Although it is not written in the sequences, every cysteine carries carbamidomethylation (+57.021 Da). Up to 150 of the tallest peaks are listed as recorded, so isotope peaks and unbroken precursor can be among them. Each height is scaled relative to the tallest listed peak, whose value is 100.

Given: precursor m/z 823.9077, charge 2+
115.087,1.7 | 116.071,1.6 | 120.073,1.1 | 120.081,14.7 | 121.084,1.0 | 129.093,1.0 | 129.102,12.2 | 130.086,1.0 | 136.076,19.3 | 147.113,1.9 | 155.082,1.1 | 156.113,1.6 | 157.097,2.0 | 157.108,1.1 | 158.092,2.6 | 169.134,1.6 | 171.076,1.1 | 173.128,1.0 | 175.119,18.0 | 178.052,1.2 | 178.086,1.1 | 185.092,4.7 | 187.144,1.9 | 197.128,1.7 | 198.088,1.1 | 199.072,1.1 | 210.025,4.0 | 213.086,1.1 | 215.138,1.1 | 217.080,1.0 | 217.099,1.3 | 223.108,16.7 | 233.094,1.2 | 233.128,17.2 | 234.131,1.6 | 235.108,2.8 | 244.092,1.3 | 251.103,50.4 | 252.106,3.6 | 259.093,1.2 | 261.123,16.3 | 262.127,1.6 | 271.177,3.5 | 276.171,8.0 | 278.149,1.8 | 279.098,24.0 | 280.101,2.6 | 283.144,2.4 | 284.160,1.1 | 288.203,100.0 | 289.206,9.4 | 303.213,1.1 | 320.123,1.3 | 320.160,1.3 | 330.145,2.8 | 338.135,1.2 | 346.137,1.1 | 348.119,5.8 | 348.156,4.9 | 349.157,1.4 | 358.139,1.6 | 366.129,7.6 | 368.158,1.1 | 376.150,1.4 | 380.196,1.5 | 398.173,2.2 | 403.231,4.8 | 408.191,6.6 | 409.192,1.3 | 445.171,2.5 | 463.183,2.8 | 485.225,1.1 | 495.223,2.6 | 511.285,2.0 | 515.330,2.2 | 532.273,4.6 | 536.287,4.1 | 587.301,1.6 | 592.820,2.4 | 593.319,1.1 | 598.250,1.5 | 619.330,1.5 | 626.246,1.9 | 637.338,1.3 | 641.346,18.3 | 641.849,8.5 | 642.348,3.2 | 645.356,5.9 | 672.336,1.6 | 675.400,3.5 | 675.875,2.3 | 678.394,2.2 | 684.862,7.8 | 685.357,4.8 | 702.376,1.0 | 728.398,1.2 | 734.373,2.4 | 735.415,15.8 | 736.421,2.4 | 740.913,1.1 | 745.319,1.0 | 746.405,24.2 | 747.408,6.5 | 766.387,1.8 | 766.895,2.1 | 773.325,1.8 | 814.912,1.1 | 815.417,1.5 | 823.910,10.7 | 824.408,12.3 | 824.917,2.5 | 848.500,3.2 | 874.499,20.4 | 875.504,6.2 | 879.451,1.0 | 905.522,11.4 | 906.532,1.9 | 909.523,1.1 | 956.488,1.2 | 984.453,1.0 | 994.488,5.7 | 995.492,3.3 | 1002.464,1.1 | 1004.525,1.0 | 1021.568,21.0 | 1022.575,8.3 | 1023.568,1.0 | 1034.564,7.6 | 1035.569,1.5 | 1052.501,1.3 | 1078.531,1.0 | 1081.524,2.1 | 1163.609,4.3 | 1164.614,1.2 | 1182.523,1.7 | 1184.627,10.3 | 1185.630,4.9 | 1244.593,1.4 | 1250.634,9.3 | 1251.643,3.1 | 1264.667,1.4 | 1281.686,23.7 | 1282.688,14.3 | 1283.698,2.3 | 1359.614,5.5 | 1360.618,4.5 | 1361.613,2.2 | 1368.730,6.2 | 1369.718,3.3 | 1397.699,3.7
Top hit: DYSPYFKTIEDLR (prob. 0.99)
Modified residues: none; Formula: C76H111N17O24; Monoisotopic mass: 1645.7988 Da; Error: +1.2 ppm; Cleavages seen: 12 of 12; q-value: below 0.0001; Precursor neutral mass: 1645.801 Da
Marked peaks: y2 (288.203), a2 (251.103), y6 (746.405), b2 (279.098), y10 (1281.686), y8 (1021.568), y7 (874.499), imm(Y) (136.076), y10^2 (641.346), y1 (175.119), int PY-CO (233.128), int PY (261.123), imm(F) (120.081), y10 isotope (1282.688), parent^2 isotope (824.408), parent^2 (823.910), y9 (1184.627), y2 isotope (289.206), y10^2 isotope (641.849), y8 isotope (1022.575), int FK (276.171), y11^2 (684.862), b3 (366.129), int PYF (408.191), y6 isotope (747.408), y11 (1368.730), y7 isotope (875.504), y5 (645.356), b3-H2O (348.119), b11 (1359.614), int YSP (348.156), y9 isotope (1185.630), y3 (403.231), y11^2 isotope (685.357), int SP (185.092), y4 (532.273), b11 isotope (1360.618), int PYFK (536.287), a2 isotope (252.106), y2-NH3 (271.177), y10^2 2nd isotope (642.348), int YSP-H2O (330.145), b4 (463.183), y1-NH3 (158.092), int SPYF (495.223), b2 isotope (280.101), parent^2 2nd isotope (824.917), b4-H2O (445.171), y9^2 (592.820), y10 2nd isotope (1283.698), b11 2nd isotope (1361.613), y12^2 isotope (766.895), int SP-CO (157.097), y8^2 (511.285), b5 (626.246), int TI-CO (187.144), y12^2 (766.387), int TI-H2O (197.128), int PY isotope (262.127), int PY-CO isotope (234.131), a5 (598.250), int YSP isotope (349.157), b10 (1244.593), y10-NH3 (1264.667), int PYF isotope (409.192), int PYFKT (637.338), a3 (338.135), y6-H2O (728.398), b8 (1002.464), int TI (215.138), y9^2 isotope (593.319), y1-H2O (157.108), b8-H2O (984.453), imm(F) isotope (121.084)

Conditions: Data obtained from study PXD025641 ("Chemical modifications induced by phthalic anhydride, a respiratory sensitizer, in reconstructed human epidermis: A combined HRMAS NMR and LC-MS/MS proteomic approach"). The sample is from Homo sapiens. Proteins precipitated with ammonium acetate in methanol, reduced with DTT, alkylated with iodoacetamide, trypsin digested; C18 nanoLC (160 min gradient), Orbitrap with HCD fragmentation, data-dependent MS/MS. Experimental condition: material: reconstructed human epidermis; treatment: phthalic anhydride (13C). The proteins were cleaved with trypsin. The experiment used Q Exactive HF as its mass spectrometer.